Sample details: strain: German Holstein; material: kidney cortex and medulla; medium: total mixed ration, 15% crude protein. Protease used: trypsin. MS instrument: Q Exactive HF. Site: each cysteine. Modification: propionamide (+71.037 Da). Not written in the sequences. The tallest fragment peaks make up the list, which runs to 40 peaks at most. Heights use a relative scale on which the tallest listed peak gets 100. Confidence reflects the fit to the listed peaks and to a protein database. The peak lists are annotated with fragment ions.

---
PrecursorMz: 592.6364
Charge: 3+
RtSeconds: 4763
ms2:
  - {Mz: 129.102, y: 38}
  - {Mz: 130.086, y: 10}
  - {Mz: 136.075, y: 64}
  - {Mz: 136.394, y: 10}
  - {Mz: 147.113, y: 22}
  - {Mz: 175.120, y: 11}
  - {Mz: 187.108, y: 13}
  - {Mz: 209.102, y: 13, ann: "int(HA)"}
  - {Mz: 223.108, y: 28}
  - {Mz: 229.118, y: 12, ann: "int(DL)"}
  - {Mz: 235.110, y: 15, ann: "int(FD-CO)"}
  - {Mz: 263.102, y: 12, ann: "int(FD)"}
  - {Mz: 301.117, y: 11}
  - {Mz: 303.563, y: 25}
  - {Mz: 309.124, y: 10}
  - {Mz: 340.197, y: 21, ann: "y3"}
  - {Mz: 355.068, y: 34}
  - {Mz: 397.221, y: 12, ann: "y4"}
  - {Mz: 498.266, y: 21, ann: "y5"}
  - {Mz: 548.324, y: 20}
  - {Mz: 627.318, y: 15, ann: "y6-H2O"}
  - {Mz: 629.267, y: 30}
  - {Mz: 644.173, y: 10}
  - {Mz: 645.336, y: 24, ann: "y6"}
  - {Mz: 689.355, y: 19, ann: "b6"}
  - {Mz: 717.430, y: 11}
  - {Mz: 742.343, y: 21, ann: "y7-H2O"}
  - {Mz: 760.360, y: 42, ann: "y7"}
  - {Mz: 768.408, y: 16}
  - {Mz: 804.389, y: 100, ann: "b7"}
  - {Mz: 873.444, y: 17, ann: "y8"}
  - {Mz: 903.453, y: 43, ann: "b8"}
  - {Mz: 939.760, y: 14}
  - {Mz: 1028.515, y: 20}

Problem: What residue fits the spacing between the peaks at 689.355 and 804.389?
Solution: A difference of 115.034 is observed; it matches aspartate (D), residue mass 115.027.

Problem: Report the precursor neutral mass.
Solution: 1774.887 Da, from (m/z − 1.00728) × 3.

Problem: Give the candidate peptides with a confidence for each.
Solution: KFDLGQDVIDFTGHAL
Match confidence: 0.99